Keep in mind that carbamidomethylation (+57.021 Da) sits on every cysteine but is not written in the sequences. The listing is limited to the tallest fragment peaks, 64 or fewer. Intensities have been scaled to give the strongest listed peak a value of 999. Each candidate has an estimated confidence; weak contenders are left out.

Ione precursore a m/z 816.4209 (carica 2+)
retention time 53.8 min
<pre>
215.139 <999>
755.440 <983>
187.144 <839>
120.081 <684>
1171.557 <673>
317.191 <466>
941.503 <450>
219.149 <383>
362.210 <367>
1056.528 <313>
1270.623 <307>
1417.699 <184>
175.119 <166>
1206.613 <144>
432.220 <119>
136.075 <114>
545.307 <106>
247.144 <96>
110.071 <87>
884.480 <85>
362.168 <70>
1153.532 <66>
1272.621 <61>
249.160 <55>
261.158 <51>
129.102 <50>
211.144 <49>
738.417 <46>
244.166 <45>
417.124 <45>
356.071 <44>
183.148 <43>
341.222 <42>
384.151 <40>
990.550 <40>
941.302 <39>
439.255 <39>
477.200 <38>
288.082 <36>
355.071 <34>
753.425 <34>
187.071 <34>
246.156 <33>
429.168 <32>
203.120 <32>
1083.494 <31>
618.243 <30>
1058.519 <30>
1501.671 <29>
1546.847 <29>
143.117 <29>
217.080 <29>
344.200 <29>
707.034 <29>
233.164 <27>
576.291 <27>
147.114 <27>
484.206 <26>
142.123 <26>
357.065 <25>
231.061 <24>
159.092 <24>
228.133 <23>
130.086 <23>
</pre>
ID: TLFVDDGEPILDAAR, 0.99
Modified residues: none
Formula: C72H114N18O25
Calculated mass: 1630.8203 Da
Error: +4.3 ppm
Precursor neutral mass: 1630.827 Da
Peak annotations:
175.119: y1
246.156: y2
317.191: y3
432.220: y4
545.307: y5
755.440: y7
884.480: y8
941.503: y9
1056.528: y10
1171.557: y11
1270.623: y12
1417.699: y13
215.139: b2
362.210: b3
738.417: y7-NH3
1153.532: y11-H2O
344.200: b3-H2O
187.144: a2
183.148: internal PI-CO
187.071: internal GE
211.144: internal PI
219.149: internal FV-CO
231.061: internal DD
233.164: internal LF-CO
247.144: internal FV
261.158: internal LF
288.082: internal DDG
362.168: internal FVD
417.124: internal DDGE
439.255: internal PILD
477.200: internal FVDD
120.081: imm F

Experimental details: Cleaved with trypsin. How were the spectra acquired? On Q Exactive, using HCD.